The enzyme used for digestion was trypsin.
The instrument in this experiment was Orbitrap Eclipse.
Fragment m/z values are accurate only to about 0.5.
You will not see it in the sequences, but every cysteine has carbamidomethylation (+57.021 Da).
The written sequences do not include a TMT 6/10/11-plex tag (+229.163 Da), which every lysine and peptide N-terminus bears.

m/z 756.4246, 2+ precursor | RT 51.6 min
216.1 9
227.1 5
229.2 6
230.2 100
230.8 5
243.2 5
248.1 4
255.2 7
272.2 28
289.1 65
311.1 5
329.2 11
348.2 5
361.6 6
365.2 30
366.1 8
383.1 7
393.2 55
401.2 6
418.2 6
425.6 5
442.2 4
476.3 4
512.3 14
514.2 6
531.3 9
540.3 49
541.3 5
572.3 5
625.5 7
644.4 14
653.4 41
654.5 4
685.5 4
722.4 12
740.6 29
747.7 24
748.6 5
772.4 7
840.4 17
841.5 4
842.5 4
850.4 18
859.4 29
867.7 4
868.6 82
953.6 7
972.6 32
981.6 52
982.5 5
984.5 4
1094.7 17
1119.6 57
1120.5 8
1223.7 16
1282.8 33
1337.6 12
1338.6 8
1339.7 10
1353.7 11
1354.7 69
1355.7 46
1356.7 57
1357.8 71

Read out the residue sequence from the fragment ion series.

Precursor (2+) at m/z 756.4246: neutral mass 1510.835 Da.

Take water plus a proton (19.018) as the start and read the y series from the C-terminus:
y2 289.1: +270.1 = a gap that could be N + R
y3 418.2: +129.1 = E
y4 531.3: +113.1 = L/I
y5 644.4: +113.1 = L/I
y6 772.4: +128.0 = Q
y7 859.4: +87.0 = S
y8 972.6: +113.2 = L/I
y9 1119.6: +147.0 = F
From the last y ion up to MH+: 392.2 = Y with the terminal +229.16

b ladder as read from the N-terminus, with a proton (1.007) as the base:
b1 393.2: +392.2 = Y with the terminal +229.16
b2 540.3: +147.1 = F
b3 653.4: +113.1 = L/I
b4 740.6: +87.2 = S
b5 868.6: +128.0 = Q
b6 981.6: +113.0 = L/I
b7 1094.7: +113.1 = L/I
b8 1223.7: +129.0 = E
b9 1337.6: +113.9 = N
Gap between the last b ion and the whole peptide (MH+, less water): 156.2 = R

Sequence matched: YFLSQIIENR (theoretical mass 1510.835 Da). These steps cannot tell L from I.

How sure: 99%
Interpreted peaks:
  289.1 y2
  418.2 y3
  531.3 y4
  644.4 y5
  772.4 y6
  859.4 y7
  972.6 y8
  1119.6 y9
  393.2 b1
  540.3 b2
  653.4 b3
  740.6 b4
  868.6 b5
  981.6 b6
  1094.7 b7
  1223.7 b8
  1337.6 b9
  272.2 y2-NH3
  401.2 y3-NH3
  514.2 y4-NH3
  722.4 b4-H2O
  850.4 b5-H2O
  365.2 a1
  512.3 a2
  625.5 a3
  840.4 a5
  953.6 a6
  747.7 parent-H2O 2+
  541.3 b2 iso1
  654.5 b3 iso1
  982.5 b6 iso1
  1120.5 y9 iso1
  1338.6 b9 iso1